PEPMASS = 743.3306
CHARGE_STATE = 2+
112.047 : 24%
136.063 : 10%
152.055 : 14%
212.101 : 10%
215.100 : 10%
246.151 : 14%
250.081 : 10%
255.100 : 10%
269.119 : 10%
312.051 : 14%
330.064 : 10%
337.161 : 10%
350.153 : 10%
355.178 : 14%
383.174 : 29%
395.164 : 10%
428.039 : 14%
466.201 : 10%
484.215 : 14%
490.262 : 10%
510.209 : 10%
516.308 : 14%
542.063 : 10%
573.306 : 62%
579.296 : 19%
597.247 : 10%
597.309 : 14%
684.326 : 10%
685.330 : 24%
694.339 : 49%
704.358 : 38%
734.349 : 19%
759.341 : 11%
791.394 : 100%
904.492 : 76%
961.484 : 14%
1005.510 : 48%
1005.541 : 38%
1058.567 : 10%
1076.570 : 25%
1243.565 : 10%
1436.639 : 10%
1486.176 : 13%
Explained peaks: y2 (246.151) | y6 (573.306) | y7 (704.358) | y8 (791.394) | y9 (904.492) | y10 (1005.510) | y11 (1076.570) | y12 (1243.565) | y11-18 (1058.567) | b6-98 (383.174) | b7-98 (484.215) | b8-98 (597.309) | b9-98 (684.326) | p-98^2 (694.339)
Assignment: AGGGS[+79.9663]ATLSMGQAAAR
Conf.: high, 99%
Formula: C55H97N20O24PS
Monoisotopic mass: 1484.6443 Da
Error: +1.6 ppm
Explained intensity: 56%
Cleavages seen: 8 of 15
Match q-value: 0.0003
Protein: Malate dehydrogenase (mdh, P61891)
Location: 218-233
Taxon: Escherichia coli
Measured neutral mass: 1484.647 Da

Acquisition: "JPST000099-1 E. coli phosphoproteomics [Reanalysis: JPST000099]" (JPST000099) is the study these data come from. Biological source: Escherichia coli. Protease used: trypsin. The measurements were made on TripleTOF 5600.